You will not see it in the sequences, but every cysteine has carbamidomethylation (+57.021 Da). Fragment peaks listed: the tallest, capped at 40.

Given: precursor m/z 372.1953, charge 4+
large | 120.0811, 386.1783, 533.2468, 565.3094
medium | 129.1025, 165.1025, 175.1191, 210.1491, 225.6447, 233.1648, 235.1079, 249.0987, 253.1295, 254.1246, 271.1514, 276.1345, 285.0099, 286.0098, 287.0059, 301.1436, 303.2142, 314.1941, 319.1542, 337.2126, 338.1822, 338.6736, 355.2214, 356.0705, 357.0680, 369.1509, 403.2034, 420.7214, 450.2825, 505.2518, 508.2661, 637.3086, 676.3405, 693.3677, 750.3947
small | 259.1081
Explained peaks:
y1 +R: 175.1191
y2 +K: 303.2142
y3 +F: 450.2825
y3^2: 225.6447
y4 +D: 565.3094
y5 +Q: 693.3677
y6^2 +F: 420.7214
b2 +NR: 271.1514
b3 +D: 386.1783
b4 +F: 533.2468
y5-NH3: 676.3405
y5-H2O^2: 338.1822
y5-NH3^2: 338.6736
b2-NH3: 254.1246
b3-NH3: 369.1509
a4: 505.2518
int. FQ: 276.1345
immonium F: 120.0811
Peptide matches:
1. NRDFLFQDFKR | 0.99
PTMs: none | Formula: C68H100N20O18 | Calculated monoisotopic mass: 1484.7524 Da | Precursor error: -0.2 ppm | From protein: Unconventional myosin-Ig (MYO1G, B0I1T2) | Protein positions: 535-545 | Order not shown by the fragments: N1-R2

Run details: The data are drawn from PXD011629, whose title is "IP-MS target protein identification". Conditions of this sample: material: SDS-PAGE gel band of immunoprecipitate; treatment: immunoprecipitation with monoclonal antibody; extract: antibody pull-down, in-gel digest. Enzyme used for proteolysis: trypsin. Fragmentation: HCD.